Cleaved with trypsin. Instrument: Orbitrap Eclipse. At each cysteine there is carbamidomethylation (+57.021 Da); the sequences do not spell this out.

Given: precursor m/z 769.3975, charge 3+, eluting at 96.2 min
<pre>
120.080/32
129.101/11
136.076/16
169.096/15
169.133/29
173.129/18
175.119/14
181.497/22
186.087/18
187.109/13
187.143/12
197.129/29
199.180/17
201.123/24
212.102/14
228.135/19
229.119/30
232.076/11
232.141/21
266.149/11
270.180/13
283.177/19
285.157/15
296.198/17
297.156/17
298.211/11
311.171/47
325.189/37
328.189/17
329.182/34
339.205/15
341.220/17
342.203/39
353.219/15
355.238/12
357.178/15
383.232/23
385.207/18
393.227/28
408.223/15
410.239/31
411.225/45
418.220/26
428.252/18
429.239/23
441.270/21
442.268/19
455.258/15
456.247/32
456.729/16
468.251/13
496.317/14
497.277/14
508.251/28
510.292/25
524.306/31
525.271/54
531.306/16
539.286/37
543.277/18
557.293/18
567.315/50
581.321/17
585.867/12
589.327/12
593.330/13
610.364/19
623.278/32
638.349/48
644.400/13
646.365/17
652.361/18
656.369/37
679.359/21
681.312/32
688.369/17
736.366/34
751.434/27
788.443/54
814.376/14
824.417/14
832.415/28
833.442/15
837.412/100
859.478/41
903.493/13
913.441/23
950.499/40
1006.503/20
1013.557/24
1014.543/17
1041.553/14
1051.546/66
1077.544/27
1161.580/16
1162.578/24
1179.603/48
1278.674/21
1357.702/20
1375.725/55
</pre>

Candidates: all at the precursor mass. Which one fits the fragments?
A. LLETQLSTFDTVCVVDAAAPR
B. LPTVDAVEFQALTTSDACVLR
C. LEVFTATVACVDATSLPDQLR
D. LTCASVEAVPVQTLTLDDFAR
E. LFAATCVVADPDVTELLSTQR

Option: D; peptide: LTCASVEAVPVQTLTLDDFAR.

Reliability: 0.99
Fragment ions: 837.412 y7; 1051.546 y9; 1375.725 y12; 1179.603 y10; 311.171 internal VQT-H2O; 950.499 y8; 325.189 internal PVQ; 329.182 internal VQT; 736.366 y6; 120.080 immonium F; 623.278 y5; 197.129 b2-H2O; 393.227 y3; 508.251 y4; 1162.578 y10-NH3; 913.441 b9-H2O; 679.359 y12-H2O 2+; 1278.674 y11; 442.268 internal VQTL; 688.369 y12 2+; 296.198 internal VPV; 175.119 y1; 814.376 b8-H2O; 187.143 a2